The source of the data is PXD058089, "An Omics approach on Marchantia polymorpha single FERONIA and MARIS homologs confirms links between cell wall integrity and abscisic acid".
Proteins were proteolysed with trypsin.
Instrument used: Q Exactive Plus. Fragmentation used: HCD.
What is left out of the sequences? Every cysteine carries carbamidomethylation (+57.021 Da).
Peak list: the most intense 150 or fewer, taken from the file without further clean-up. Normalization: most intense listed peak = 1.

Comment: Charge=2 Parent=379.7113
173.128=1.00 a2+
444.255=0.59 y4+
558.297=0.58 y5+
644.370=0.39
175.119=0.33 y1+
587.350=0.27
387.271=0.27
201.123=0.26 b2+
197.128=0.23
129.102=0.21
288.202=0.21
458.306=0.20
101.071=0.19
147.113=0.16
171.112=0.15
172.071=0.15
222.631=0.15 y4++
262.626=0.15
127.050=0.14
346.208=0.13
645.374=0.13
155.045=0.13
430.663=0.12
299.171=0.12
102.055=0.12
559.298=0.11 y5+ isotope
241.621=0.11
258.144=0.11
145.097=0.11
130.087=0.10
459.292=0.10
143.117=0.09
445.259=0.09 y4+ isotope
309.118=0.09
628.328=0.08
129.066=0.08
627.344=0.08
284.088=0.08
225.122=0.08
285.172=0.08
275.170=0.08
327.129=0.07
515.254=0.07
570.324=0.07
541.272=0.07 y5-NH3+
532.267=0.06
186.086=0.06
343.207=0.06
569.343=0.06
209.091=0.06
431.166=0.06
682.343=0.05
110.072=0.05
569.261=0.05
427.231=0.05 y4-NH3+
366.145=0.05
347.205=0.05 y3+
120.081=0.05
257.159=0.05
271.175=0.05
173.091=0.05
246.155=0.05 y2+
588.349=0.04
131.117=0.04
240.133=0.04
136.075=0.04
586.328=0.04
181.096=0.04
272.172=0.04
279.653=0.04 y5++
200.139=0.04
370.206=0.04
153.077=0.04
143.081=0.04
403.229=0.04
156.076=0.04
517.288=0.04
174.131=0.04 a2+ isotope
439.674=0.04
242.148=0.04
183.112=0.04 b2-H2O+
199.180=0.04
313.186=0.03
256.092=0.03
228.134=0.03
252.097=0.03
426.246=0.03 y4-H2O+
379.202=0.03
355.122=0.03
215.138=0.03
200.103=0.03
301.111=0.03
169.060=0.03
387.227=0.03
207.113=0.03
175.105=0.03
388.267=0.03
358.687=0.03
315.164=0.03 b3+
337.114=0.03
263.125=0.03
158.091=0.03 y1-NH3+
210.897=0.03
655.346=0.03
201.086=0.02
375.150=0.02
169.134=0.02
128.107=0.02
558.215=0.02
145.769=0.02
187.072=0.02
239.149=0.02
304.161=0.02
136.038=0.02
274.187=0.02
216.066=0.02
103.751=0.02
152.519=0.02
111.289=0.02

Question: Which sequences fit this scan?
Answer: SLNPTAR
How sure: probable

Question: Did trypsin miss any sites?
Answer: The peptide contains none.

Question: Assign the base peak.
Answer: Ion: a2+. m/z: 173.128. Corresponds to the first 2 residues (SL), charge 1+, minus CO.

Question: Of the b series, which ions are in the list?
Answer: b2 and b3.